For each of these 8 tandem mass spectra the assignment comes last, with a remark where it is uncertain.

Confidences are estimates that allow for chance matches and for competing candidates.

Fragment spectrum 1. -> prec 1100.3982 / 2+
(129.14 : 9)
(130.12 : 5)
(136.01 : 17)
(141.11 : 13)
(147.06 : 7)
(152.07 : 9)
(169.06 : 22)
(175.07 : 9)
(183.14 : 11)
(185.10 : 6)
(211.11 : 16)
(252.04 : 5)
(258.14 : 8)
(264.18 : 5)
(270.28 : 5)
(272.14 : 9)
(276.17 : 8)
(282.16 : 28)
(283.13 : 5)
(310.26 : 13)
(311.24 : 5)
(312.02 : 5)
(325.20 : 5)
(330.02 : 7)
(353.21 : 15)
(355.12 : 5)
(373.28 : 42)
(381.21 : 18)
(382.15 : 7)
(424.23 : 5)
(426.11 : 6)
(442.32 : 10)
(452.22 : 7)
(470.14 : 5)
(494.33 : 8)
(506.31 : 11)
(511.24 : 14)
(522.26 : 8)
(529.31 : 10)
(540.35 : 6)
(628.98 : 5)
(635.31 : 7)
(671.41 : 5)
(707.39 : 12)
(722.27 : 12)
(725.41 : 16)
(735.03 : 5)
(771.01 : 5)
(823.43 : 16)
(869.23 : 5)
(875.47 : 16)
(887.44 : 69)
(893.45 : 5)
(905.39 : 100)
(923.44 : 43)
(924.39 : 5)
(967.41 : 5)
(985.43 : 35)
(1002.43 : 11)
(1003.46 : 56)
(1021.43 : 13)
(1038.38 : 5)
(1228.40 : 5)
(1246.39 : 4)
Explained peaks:
147.06 → y1 +K
276.17 → y2 +E
506.31 → y4 +DD
635.31 → y5 +E
722.27 → y6 +S
1038.38 → y10
169.06 → b2 +AP
282.16 → b3 +L
381.21 → b4 +V
452.22 → b5 +A
129.14 → y1-H2O
258.14 → y2-H2O
1021.43 → y10-NH3
152.07 → b2-NH3
264.18 → b3-H2O
522.26 → b6-NH3
141.11 → a2
353.21 → a4
424.23 → a5
Peptide: APLVASDS[Phospho]SSS[Phospho]GGSDSEDDEK
Match probability: 10%
Lower-ranked matches: APLVASDSSS[Phospho]S[Phospho]GGSDSEDDEK 10%; APLVASDSS[Phospho]SS[Phospho]GGSDSEDDEK 10%; APLVASDSS[Phospho]S[Phospho]SGGSDSEDDEK 10%
These differ only in where the modification sits.
Precursor neutral mass: 2198.782 Da

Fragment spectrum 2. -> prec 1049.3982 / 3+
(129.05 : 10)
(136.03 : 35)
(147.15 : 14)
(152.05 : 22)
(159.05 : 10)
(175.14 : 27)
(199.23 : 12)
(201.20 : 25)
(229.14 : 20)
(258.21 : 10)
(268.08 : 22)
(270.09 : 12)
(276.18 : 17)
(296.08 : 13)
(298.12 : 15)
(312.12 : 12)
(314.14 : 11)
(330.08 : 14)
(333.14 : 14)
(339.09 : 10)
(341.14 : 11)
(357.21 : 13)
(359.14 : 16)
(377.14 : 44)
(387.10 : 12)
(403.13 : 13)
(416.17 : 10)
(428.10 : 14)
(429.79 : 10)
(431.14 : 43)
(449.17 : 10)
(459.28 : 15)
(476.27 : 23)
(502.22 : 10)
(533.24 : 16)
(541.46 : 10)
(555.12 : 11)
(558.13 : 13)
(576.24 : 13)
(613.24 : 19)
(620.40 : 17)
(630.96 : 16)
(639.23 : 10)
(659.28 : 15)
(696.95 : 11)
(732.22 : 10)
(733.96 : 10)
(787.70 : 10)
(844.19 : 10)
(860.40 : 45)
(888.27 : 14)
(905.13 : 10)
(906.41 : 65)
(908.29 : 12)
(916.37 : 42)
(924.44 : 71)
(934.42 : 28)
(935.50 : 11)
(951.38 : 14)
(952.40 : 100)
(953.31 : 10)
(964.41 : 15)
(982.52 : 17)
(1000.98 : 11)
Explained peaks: nothing assigned
Peptide: no peptide assigned
Precursor neutral mass: 3145.173 Da

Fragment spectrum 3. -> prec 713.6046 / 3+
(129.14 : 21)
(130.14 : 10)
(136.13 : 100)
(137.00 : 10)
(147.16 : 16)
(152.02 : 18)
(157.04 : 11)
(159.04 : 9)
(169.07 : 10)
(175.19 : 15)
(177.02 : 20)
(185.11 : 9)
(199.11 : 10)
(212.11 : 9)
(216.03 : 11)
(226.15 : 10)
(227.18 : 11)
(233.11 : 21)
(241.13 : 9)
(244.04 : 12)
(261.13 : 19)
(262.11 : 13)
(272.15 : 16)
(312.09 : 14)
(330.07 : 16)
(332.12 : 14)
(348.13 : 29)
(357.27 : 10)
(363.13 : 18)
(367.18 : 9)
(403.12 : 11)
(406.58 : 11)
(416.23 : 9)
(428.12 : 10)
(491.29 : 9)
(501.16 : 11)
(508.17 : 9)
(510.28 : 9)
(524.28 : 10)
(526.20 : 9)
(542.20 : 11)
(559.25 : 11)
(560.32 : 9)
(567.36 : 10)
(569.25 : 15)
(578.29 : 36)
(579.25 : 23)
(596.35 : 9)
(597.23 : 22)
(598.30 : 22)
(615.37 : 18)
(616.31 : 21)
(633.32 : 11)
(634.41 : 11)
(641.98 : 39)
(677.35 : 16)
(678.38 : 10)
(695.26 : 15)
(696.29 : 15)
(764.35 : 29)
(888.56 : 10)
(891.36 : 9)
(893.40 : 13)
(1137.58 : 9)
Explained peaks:
147.16 → y1 +K
262.11 → y2 +D
363.13 → y3 +T
491.29 → y4 +Q
578.29 → y5 +S
677.35 → y6 +V
764.35 → y7 +S
893.40 → y8 +E
1137.58 → y10 +DE
569.25 → y10^2
261.13 → b2 +M[Oxidation]L
332.12 → b3 +A
559.25 → b10^2
129.14 → y1-H2O
510.28 → b10-H3PO4^2
233.11 → a2
Peptide: M[Oxidation]LAES[Phospho]DDSGDEESVSQTDK
Match probability: 55%
Lower-ranked matches: M[Oxidation]LAESDDS[Phospho]GDEESVSQTDK 40%
These differ only in where the modification sits.
Protein: Oxysterol-binding protein 1 (Osbp, Q3B7Z2) | Precursor neutral mass: 2137.792 Da

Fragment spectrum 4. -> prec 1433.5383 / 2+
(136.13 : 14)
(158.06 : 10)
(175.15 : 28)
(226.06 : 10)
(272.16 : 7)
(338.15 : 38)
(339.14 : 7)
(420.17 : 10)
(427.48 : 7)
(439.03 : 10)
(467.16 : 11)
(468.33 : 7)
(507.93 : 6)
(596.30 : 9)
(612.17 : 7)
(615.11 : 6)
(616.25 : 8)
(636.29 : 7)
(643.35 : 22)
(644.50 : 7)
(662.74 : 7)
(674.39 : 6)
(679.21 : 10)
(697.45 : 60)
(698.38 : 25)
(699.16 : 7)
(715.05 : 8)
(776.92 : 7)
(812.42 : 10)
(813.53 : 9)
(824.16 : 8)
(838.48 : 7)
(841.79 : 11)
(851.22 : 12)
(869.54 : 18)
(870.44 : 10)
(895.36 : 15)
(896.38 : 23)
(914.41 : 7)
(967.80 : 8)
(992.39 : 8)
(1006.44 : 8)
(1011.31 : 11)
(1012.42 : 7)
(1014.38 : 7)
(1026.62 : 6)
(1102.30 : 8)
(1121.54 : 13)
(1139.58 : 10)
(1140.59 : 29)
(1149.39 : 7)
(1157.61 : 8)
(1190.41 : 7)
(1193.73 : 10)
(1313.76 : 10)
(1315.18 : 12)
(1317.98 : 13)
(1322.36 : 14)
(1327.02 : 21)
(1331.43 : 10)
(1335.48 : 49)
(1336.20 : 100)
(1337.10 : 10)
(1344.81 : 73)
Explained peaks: nothing assigned
Peptide: no reliable match
Precursor neutral mass: 2865.062 Da

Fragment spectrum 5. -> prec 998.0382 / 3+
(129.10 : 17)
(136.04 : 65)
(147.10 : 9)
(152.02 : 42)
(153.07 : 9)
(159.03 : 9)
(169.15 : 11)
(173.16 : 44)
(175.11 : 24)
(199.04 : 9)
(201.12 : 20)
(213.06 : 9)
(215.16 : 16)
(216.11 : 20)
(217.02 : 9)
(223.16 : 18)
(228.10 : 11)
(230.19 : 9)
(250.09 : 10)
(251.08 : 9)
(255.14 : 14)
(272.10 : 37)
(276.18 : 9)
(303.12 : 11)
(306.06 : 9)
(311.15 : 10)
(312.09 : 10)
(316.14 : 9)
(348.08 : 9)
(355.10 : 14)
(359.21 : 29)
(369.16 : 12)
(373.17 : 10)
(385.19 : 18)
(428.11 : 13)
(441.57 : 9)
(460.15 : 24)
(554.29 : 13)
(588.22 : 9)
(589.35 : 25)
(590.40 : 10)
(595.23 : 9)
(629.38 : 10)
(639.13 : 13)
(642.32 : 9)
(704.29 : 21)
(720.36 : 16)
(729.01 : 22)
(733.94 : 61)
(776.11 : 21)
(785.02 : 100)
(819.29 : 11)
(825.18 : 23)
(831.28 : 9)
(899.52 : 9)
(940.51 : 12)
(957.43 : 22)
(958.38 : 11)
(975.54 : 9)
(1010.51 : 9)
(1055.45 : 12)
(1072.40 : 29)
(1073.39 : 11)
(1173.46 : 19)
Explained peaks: nothing assigned
Peptide: no confident match
Precursor neutral mass: 2991.093 Da

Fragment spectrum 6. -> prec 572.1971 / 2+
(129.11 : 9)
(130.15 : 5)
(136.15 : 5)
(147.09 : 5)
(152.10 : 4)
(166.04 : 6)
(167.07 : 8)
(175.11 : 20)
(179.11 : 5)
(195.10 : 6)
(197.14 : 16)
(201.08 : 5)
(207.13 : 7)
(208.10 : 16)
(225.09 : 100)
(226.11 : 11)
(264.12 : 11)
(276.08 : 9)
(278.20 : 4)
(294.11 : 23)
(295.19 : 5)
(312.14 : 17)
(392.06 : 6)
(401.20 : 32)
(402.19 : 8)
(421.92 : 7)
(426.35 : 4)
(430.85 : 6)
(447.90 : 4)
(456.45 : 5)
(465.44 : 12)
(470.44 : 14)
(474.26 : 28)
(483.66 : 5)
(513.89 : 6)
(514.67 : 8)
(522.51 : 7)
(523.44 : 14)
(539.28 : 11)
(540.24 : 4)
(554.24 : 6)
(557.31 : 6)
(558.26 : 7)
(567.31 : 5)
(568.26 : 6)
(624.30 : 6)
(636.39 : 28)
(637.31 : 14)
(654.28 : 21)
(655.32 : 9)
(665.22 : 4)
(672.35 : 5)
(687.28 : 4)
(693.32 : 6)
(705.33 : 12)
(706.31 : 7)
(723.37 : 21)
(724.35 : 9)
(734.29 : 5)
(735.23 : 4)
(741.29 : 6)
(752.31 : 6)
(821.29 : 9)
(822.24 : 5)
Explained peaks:
175.11 → y1 +R
401.20 → y3 +PE
568.26 → y4 +S[Phospho]
752.31 → y6 +PS
225.09 → b2 +SH
392.06 → b3 +S[Phospho]
557.31 → y5-H3PO4
654.28 → y6-H3PO4
734.29 → y6-H2O
821.29 → y7-H3PO4
207.13 → b2-H2O
294.11 → b3-H3PO4
558.26 → b5-H2O
197.14 → a2
523.44 → precursor-H3PO4^2
402.19 → y3 13C
Peptide: SHS[Phospho]PSS[Phospho]PER
Match probability: 95%
Lower-ranked matches: -
Elemental formula: C39H64N14O22P2 | Bond coverage: 5 of 8 | Protein: Serine/arginine repetitive matrix protein 2 (Srrm2, Q8BTI8) | Precursor neutral mass: 1142.380 Da

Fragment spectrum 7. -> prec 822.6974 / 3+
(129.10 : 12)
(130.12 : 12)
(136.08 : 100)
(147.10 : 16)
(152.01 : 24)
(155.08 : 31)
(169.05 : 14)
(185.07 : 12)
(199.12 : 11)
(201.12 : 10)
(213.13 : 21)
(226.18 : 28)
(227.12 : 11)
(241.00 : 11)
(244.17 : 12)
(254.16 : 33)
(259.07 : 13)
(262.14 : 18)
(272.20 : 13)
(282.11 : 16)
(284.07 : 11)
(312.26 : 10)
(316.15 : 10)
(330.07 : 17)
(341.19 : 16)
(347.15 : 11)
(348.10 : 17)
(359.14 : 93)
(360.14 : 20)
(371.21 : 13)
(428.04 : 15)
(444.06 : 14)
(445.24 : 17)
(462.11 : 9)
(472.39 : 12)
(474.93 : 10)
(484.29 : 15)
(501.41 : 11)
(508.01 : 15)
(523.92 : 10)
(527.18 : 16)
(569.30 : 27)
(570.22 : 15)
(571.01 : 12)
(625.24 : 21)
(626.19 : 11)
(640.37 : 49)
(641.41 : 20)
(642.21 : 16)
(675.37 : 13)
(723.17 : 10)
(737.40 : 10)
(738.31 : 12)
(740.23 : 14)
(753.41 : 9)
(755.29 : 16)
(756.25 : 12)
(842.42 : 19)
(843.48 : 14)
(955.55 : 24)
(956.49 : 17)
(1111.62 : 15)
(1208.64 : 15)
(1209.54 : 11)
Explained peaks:
147.10 → y1 +K
262.14 → y2 +D
359.14 → y3 +P
472.39 → y4 +L
272.20 → y5^2 +A
640.37 → y6 +P
755.29 → y7 +D
842.42 → y8 +S
955.55 → y9 +L
1111.62 → y11 +GV
1208.64 → y12 +P
129.10 → y1-H2O
341.19 → y3-H2O
737.40 → y7-H2O
738.31 → y7-NH3
462.11 → b4-H3PO4
740.23 → b6-H2O
360.14 → y3 13C
641.41 → y6 13C
956.49 → y9 13C
1209.54 → y12 13C
Peptide: QS[Phospho]PS[Phospho]PTLEEEPGVLSDPALPDK
Match probability: 70%
Lower-ranked matches: QSPS[Phospho]PT[Phospho]LEEEPGVLSDPALPDK 20%
These differ only in where the modification sits.
Protein: 3',5'-cyclic-AMP phosphodiesterase 4A (Pde4a, O89084) | Precursor neutral mass: 2465.070 Da

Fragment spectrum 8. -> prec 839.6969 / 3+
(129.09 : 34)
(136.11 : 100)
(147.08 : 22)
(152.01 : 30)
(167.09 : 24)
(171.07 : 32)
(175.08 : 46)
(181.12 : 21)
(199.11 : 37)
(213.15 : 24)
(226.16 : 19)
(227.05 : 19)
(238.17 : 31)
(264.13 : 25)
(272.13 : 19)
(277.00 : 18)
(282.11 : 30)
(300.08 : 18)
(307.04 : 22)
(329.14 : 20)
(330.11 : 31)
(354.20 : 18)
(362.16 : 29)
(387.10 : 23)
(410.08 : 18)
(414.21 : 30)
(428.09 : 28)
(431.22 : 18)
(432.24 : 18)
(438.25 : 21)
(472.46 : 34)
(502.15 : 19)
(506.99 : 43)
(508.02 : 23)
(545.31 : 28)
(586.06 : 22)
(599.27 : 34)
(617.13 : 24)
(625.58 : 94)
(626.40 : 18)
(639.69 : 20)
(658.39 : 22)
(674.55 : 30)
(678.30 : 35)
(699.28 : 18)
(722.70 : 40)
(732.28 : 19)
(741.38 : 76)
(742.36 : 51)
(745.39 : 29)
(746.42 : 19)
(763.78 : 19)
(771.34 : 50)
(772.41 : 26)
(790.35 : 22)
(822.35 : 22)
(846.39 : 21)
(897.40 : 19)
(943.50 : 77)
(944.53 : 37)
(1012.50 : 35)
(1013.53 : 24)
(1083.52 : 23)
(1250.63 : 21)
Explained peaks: nothing assigned
Peptide: no peptide assigned
Precursor neutral mass: 2516.069 Da

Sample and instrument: This one is from Mus musculus. Acquired on Orbitrap Fusion Lumos. Expect fragment mass errors of up to 0.5 m/z.